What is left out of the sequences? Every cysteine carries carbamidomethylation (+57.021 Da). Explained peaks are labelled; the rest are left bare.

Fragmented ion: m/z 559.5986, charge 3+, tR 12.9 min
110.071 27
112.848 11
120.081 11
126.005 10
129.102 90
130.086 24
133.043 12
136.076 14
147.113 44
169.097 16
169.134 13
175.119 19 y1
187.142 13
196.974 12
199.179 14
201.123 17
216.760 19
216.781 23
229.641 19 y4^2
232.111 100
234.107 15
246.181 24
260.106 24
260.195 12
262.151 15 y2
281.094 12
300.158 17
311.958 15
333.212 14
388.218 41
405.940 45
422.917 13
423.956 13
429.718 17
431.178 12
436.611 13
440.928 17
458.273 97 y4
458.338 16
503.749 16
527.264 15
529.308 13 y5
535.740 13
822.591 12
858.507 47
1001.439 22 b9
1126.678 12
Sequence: KPTTLDDDDM(ox)APVSR [0.85]
Elemental formula: C68H113N19O28S; Precursor error: +1.0 ppm; Intensity explained: 17%; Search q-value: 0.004; From protein: Tubulin alpha chain (H312_02570, A0A059EZ94); Protein's organism: Anncaliia algerae

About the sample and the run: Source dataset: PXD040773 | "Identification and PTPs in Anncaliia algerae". The sample is from Anncaliia algerae. The sample: material: purified polar tubes from germinated spores; extract: 2.5% SDS extract. Digest: trypsin. The mass spectrometer used was Q Exactive HF, with HCD as the fragmentation method.